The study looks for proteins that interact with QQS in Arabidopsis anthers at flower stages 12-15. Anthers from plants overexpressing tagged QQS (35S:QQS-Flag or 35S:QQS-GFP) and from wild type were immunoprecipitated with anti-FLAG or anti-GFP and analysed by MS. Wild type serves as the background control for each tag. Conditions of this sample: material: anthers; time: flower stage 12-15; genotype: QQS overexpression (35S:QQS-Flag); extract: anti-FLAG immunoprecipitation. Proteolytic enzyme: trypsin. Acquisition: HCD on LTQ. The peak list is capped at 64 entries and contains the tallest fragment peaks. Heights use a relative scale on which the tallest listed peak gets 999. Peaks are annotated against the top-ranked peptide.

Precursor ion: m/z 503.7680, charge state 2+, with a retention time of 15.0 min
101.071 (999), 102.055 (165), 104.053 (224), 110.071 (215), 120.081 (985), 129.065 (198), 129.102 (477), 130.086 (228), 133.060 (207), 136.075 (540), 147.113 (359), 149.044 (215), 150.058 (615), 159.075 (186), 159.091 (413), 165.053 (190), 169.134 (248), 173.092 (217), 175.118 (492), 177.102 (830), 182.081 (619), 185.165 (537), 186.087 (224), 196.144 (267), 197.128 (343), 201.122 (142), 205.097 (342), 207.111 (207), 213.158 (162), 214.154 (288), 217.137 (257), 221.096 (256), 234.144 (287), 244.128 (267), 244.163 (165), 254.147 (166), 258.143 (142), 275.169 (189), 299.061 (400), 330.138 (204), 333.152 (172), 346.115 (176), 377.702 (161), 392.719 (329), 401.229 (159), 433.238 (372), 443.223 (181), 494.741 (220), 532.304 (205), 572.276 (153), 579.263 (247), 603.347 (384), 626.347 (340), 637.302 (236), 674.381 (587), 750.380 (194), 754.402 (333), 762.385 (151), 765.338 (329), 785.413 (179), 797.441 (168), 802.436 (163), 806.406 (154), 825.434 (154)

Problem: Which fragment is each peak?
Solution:
* 101.071 = Q immonium
* 120.081 = F immonium
* 129.102 = y1-H2O
* 130.086 = y1-NH3
* 147.113 = y1
* 177.102 = a2
* 201.122 = y2-NH3
* 205.097 = b2
* 258.143 = y3-NH3
* 275.169 = y3
* 333.152 = b3
* 392.719 = y9-H2O(2+)
* 433.238 = y5
* 532.304 = y6
* 603.347 = y7
* 674.381 = y8
* 785.413 = y9-NH3
* 802.436 = y9

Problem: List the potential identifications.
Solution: GFQAAVSAGAK 0.99

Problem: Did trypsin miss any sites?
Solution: None were missed.